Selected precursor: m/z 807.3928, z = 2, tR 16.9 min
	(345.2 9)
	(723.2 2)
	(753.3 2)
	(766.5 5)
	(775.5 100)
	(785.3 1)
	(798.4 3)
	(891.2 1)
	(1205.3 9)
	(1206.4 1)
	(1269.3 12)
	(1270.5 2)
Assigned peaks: 723.2 is b5; 345.2 is y3 or b1; 1269.3 is b10 or y12; 798.4 is p-18^2
Best hit: [+229.1629]-N[+0.9840]GYGTPM[+15.9949]TSNAVR
Posterior probability: 60%
Runners-up: [+229.1629]-N[+0.9840]GYGTP[+15.9949]MTSNAVR (10%)

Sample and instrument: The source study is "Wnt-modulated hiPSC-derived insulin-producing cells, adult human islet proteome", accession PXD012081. Species: Homo sapiens. Experimental condition: run type: fraction series; material: hiPSC-derived pancreatic endocrine cells and adult pancreatic islets (mixed in TMT pool); extract: basic pH reversed-phase peptide fraction. Protease used: trypsin. The fragmentation method was CID, and the measurements were made on Orbitrap Fusion. Expect fragment mass errors of up to 0.5 m/z.